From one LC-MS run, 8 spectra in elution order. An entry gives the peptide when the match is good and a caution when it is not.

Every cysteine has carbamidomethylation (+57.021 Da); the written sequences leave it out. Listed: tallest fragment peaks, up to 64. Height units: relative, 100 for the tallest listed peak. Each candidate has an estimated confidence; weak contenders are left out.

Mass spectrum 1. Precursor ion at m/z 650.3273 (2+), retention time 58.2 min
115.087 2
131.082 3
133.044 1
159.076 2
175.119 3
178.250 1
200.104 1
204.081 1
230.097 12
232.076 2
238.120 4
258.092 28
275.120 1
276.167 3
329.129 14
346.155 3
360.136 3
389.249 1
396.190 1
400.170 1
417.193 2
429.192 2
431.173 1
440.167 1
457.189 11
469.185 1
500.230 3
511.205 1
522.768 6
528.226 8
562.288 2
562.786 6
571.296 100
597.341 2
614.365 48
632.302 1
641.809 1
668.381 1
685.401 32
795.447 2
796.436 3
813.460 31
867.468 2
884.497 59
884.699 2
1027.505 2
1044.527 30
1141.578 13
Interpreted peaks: 175.119 -> y1 | 276.167 -> y2 | 389.249 -> y3 | 614.365 -> y5 | 685.401 -> y6 | 813.460 -> y7 | 884.497 -> y8 | 1044.527 -> y9 | 522.768 -> y9 2+ | 1141.578 -> y10 | 571.296 -> y10 2+ | 159.076 -> b2 | 597.341 -> y5-NH3 | 795.447 -> y7-H2O | 796.436 -> y7-NH3 | 867.468 -> y8-NH3 | 1027.505 -> y9-NH3 | 562.288 -> y10-H2O 2+ | 562.786 -> y10-NH3 2+ | 238.120 -> b3-H2O | 469.185 -> b5-H2O | 131.082 -> a2 | 200.104 -> internal-AQ | 204.081 -> internal-CA-CO | 230.097 -> internal-PC-CO | 232.076 -> internal-CA | 258.092 -> internal-PC | 329.129 -> internal-APC | 360.136 -> internal-CAQ | 431.173 -> internal-CAQA | 457.189 -> internal-PCAQ | 528.226 -> internal-PCAQA | 133.044 -> imm(C(cam))
Ranked matches:
#1 SAPCAQAPQLTR - 99%
Bonds covered: 9 of 11 | Protein: 5C820 (pud-3, G5EEV5) | Termini: one end was not made by the enzyme

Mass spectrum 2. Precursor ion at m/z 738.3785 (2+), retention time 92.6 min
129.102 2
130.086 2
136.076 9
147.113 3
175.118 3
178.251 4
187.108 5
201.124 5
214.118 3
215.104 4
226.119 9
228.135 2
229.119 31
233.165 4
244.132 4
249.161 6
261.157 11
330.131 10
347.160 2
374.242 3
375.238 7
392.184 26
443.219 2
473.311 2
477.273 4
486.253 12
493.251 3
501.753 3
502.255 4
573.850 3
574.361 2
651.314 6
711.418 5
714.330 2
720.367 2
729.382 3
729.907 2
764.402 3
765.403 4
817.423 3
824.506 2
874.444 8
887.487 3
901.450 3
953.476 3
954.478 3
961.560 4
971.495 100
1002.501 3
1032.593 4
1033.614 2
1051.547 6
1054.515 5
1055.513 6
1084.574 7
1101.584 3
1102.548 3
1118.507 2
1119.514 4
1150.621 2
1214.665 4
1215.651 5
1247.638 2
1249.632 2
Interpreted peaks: 175.118 -> y1 | 375.238 -> y3 | 817.423 -> y8 | 874.444 -> y9 | 971.495 -> y10 | 486.253 -> y10 2+ | 1084.574 -> y11 | 1247.638 -> y12 | 229.119 -> b2 | 392.184 -> b3 | 953.476 -> y10-H2O | 954.478 -> y10-NH3 | 201.124 -> a2 | 729.382 -> precursor-H2O 2+ | 136.076 -> imm(Y)
Ranked matches:
#1 VEYIPGGAAQN[Deamidated]SLR - 90%
#2 VEYIPGGAAQ[Deamidated]NSLR - 5%
Bonds covered: 7 of 13 | Protein: Adenosine kinase (adk-1, Q93934)

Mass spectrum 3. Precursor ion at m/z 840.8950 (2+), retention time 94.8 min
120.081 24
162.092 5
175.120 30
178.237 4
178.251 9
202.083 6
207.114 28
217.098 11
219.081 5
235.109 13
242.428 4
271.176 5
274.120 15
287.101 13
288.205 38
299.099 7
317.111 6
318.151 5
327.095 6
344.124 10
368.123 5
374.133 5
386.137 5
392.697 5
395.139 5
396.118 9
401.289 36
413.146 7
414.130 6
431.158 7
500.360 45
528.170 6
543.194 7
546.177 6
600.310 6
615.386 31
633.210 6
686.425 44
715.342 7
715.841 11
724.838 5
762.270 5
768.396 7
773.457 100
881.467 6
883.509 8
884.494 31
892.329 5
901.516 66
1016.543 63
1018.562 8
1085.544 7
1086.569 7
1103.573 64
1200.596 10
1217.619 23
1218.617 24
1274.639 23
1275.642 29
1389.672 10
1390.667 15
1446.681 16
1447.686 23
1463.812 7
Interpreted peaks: 175.120 -> y1 | 288.205 -> y2 | 401.289 -> y3 | 500.360 -> y4 | 615.386 -> y5 | 686.425 -> y6 | 773.457 -> y7 | 901.516 -> y8 | 1016.543 -> y9 | 1103.573 -> y10 | 1217.619 -> y11 | 1274.639 -> y12 | 1389.672 -> y13 | 1446.681 -> y14 | 235.109 -> b2 | 271.176 -> y2-NH3 | 883.509 -> y8-H2O | 884.494 -> y8-NH3 | 1200.596 -> y11-NH3 | 600.310 -> y11-H2O 2+ | 715.342 -> y14-NH3 2+ | 217.098 -> b2-H2O | 274.120 -> b3-H2O | 762.270 -> b8-H2O | 207.114 -> a2 | 202.083 -> internal-NS | 287.101 -> internal-N[Deamidated]GN | 299.099 -> internal-NSD-H2O | 317.111 -> internal-NSD | 344.124 -> internal-GN[Deamidated]GN | 374.133 -> internal-N[Deamidated]GNS | 120.081 -> imm(F) | 715.841 -> y14-NH3 2+ M+1 | 1218.617 -> y11 M+1 | 1275.642 -> y12 M+1 | 1390.667 -> y13 M+1 | 1447.686 -> y14 M+1
Ranked matches:
#1 FSGN[Deamidated]GNSDQSADVILR - 98%
Bonds covered: 14 of 15 | Protein: Basement membrane proteoglycan (unc-52, Q06561)

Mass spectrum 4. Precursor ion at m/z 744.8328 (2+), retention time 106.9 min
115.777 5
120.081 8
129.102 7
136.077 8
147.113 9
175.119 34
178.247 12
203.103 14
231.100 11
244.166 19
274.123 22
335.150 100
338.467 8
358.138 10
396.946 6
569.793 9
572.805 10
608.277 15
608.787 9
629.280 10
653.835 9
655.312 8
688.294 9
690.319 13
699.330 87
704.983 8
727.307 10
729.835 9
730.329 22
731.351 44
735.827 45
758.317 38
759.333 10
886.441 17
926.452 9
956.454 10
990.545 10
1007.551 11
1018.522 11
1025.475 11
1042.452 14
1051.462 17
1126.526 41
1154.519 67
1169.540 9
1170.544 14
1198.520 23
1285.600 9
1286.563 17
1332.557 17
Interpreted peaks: 175.119 -> y1 | 335.150 -> y2 | 731.351 -> y6 | 608.277 -> y10 2+ | 688.294 -> y11 2+ | 274.123 -> b2 | 758.317 -> b6 | 1025.475 -> b9 | 1154.519 -> b10 | 1198.520 -> y10-NH3 | 1126.526 -> a10 | 735.827 -> precursor-H2O 2+ | 120.081 -> imm(F)
Ranked matches:
#1 ICFSVEPVAECR with a sodium ion in place of a proton (+21.982 Da) (unlocalised) - 90%

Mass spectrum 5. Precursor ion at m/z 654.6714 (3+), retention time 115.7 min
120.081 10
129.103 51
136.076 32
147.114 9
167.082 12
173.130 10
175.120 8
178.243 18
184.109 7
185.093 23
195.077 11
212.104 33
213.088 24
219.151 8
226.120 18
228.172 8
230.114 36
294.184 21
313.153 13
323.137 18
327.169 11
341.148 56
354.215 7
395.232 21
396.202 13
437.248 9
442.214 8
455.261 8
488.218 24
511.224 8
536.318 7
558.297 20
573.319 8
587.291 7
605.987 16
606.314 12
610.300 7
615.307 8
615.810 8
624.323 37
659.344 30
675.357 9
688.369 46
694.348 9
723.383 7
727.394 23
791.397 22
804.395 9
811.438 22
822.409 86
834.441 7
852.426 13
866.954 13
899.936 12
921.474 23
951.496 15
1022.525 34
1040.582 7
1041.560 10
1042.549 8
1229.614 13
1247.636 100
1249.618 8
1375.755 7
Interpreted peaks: 147.114 -> y1 | 294.184 -> y2 | 395.232 -> y3 | 558.297 -> y4 | 659.344 -> y5 | 822.409 -> y6 | 921.474 -> y7 | 1022.525 -> y8 | 1247.636 -> y10 | 624.323 -> y10 2+ | 688.369 -> y11 2+ | 811.438 -> y13 2+ | 213.088 -> b2 | 341.148 -> b3 | 488.218 -> b4 | 587.291 -> b5 | 129.103 -> y1-H2O | 804.395 -> y6-H2O | 615.810 -> y10-NH3 2+ | 866.954 -> y14-NH3 2+ | 195.077 -> b2-H2O | 323.137 -> b3-H2O | 694.348 -> b12-NH3 2+ | 899.936 -> b15-NH3 2+ | 185.093 -> a2 | 313.153 -> a3 | 212.104 -> internal-QT-H2O | 226.120 -> internal-PQ | 228.172 -> internal-VK | 230.114 -> internal-QT | 327.169 -> internal-PQT | 354.215 -> internal-KPQ | 455.261 -> internal-KPQT | 120.081 -> imm(F) | 136.076 -> imm(Y)
Ranked matches:
#1 [Delta:H(2)C(2)]-EGQFVKPQTVYTYTFK - 90%
Bonds covered: 13 of 15

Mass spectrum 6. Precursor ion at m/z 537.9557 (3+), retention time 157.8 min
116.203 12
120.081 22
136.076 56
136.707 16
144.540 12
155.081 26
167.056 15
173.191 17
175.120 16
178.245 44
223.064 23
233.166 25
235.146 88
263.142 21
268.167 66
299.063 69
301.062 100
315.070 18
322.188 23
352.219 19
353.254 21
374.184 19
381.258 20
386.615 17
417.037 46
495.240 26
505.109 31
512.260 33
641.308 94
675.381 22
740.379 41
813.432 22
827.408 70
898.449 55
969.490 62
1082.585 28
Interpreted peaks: 175.120 -> y1 | 322.188 -> y2 | 512.260 -> y3 | 641.308 -> y4 | 740.379 -> y5 | 827.408 -> y6 | 898.449 -> y7 | 969.490 -> y8 | 263.142 -> b2 | 495.240 -> y3-NH3 | 1082.585 -> b11-H2O | 235.146 -> a2 | 155.081 -> internal-PG | 268.167 -> internal-PGL | 120.081 -> imm(F) | 136.076 -> imm(Y)
Ranked matches:
#1 VYPGLLAASVEW[Trp->Kynurenin]FR - 90%
Bonds covered: 9 of 13 | Protein: Inorganic pyrophosphatase 1 (pyp-1, Q18680)

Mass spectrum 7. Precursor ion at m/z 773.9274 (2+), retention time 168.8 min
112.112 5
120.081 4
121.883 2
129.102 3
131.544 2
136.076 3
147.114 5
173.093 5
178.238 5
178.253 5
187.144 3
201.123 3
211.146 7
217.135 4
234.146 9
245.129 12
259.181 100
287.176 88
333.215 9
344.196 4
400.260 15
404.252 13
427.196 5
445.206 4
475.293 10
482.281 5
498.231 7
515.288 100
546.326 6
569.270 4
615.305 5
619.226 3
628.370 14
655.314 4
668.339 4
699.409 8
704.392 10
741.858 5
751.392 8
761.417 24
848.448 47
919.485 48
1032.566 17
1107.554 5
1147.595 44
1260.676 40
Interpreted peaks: 147.114 -> y1 | 234.146 -> y2 | 333.215 -> y3 | 404.252 -> y4 | 475.293 -> y5 | 546.326 -> y6 | 704.392 -> y8 | 761.417 -> y9 | 848.448 -> y10 | 919.485 -> y11 | 1032.566 -> y12 | 1147.595 -> y13 | 1260.676 -> y14 | 287.176 -> b2 | 400.260 -> b3 | 515.288 -> b4 | 628.370 -> b5 | 699.409 -> b6 | 129.102 -> y1-H2O | 259.181 -> a2 | 173.093 -> internal-TA | 120.081 -> imm(F)
Ranked matches:
#1 [Delta:H(2)C(2)]-FLIDLASGGTAAAVSK - 85%
Bonds covered: 13 of 15

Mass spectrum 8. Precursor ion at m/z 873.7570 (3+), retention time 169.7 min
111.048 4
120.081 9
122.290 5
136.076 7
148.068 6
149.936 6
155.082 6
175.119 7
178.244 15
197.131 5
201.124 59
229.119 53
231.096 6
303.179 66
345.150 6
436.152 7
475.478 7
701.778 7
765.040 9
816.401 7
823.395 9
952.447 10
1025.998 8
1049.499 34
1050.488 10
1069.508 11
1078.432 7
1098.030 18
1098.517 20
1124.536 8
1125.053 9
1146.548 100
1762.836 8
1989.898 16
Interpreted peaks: 175.119 -> y1 | 303.179 -> y2 | 823.395 -> y6 | 952.447 -> y7 | 1049.499 -> y8 | 1025.998 -> y16 2+ | 1069.508 -> y17 2+ | 1098.030 -> y18 2+ | 1146.548 -> y19 2+ | 229.119 -> b2 | 201.124 -> a2 | 155.082 -> internal-PG | 197.131 -> internal-VP | 120.081 -> imm(F) | 136.076 -> imm(Y)
Ranked matches:
#1 DLVPGSFIEIFQTTPEYELDQR, carrying a sodium ion in place of a proton (+21.982 Da) at an undetermined site - 40%

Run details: The sample was taken from Caenorhabditis elegans. About 1,500 worms per replicate were lysed with SDS/guanidinium buffer, sonicated with glass beads, reduced, alkylated and digested by SP3. Label-free DDA HCD nanoLC-MS/MS used a 2 h gradient on a 50 cm C18 column with an Orbitrap Fusion Lumos. Sample details: material: whole body; genotype: wild type; treatment: Pseudomonas lurida MYb11; time: 12 h post L4 (young adult); medium: peptone-free medium plates. Digestion was done with trypsin. For these measurements the instrument was Orbitrap Fusion Lumos and fragmentation was done by HCD.